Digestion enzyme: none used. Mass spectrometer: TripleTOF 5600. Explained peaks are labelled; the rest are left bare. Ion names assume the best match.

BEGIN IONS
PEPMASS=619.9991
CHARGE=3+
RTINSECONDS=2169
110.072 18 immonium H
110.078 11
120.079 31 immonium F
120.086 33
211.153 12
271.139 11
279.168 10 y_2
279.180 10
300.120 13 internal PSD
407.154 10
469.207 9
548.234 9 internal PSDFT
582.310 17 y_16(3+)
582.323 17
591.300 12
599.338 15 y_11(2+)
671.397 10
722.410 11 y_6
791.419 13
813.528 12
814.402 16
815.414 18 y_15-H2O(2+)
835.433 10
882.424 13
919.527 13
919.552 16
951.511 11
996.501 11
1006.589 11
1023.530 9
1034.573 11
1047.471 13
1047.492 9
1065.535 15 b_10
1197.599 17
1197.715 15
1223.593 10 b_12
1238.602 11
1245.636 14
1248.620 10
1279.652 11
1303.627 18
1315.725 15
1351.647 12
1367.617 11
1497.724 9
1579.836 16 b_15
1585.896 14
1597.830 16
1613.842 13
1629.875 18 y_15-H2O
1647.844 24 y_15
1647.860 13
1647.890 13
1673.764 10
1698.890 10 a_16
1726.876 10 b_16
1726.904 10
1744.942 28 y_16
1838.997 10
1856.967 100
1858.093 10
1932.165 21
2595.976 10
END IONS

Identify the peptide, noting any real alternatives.
LPSDFTPAVHASLDKFL
Estimated confidence: high, 99%